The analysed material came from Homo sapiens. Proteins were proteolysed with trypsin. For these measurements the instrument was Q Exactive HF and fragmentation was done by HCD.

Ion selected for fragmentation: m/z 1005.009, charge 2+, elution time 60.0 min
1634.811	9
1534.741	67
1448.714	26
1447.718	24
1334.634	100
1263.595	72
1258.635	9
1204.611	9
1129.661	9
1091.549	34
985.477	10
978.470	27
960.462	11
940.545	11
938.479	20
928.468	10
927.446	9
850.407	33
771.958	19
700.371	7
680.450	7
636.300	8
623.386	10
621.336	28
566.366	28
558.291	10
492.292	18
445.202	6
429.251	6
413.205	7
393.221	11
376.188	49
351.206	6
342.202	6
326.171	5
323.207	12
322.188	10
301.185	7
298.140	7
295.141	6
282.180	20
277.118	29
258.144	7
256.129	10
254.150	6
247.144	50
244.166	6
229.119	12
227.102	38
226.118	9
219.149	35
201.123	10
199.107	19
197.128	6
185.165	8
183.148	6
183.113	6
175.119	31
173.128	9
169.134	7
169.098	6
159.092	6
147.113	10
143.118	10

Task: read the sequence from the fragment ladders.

The neutral mass is 2008.003 Da for the 2+ precursor at m/z 1005.009.

y series, C-terminal residue first, counted from water plus a proton (19.018):
y1 175.119: +156.101 = R
y2 322.188: +147.069 = F
y3 393.221: +71.033 = A
y4 492.292: +99.071 = V
y5 621.336: +129.044 = E
y7 850.407: +229.071 = a mass that would fit D + N
y8 978.470: +128.063 = Q
y9 1091.549: +113.079 = L/I
y10 1263.595: +172.046 = D(+57.02)
y11 1334.634: +71.039 = A
y12 1447.718: +113.084 = L/I
y13 1534.741: +87.023 = S
Whole peptide (MH+) minus the last y ion: 474.27 = a gap, left open

Beginning at a proton (1.007), read the b ions from the N-terminus:
b2 247.144: +246.137 = a mass that would fit F + V
b3 376.188: +129.044 = E

b 376.188 plus y 1534.741 differs from the neutral mass plus two protons by 99.09 = V

Reading, N- to C-terminus: [246.137]EVSLAD(cam)LQ[229.071]EVAFR (unresolved stretches are given as masses). L stands for leucine or isoleucine, which have the same mass.

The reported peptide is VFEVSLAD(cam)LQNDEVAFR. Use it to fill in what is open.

The gap of 246.137 is VF, calculated 246.137.
The gap of 229.071 is ND, calculated 229.070.
The peptide's calculated mass is 2007.990 Da.

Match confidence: 0.90
Matched peaks:
173.128	internal-SL-CO
175.119	y1
183.113	internal-SL-H2O
201.123	internal-SL
219.149	a2
229.119	internal-EV
247.144	b2
277.118	internal-FE
322.188	y2
376.188	b3
393.221	y3
492.292	y4
621.336	y5
850.407	y7
960.462	y8-H2O
978.470	y8
1091.549	y9
1263.595	y10
1334.634	y11
1447.718	y12
1448.714	y12 M+1
1534.741	y13